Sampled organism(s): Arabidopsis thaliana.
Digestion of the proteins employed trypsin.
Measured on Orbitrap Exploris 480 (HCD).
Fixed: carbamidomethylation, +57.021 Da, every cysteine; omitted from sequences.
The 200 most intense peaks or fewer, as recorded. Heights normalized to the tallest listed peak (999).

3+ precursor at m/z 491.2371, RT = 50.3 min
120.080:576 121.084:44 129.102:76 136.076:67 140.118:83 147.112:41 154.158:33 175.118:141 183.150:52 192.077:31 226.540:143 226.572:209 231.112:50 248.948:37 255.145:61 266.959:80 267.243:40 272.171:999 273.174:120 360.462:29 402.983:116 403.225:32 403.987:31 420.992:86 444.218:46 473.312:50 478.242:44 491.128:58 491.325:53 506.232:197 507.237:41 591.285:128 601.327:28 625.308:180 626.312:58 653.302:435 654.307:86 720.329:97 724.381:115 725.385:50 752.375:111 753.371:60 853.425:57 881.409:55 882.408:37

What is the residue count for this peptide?
Length: 12 residues.

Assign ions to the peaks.
120.08 F immonium, 121.08 F immonium isotope, 136.08 Y immonium, 175.12 y1, 255.15 y2-NH3, 272.17 y2, 273.17 y2 isotope, 444.22 y4, 478.24 a4, 506.23 b4, 507.24 b4 isotope, 591.29 y5, 625.31 a5, 626.31 a5 isotope, 653.30 b5, 654.31 b5 isotope, 720.33 y6, 752.38 b6, 881.41 b7, 882.41 b7 isotope

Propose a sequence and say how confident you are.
{"RDYAFVEFGDPR": "near certain, 99%"}

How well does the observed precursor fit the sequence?
The calculated m/z equals 491.2370; accordingly, the error equals +0.2 ppm.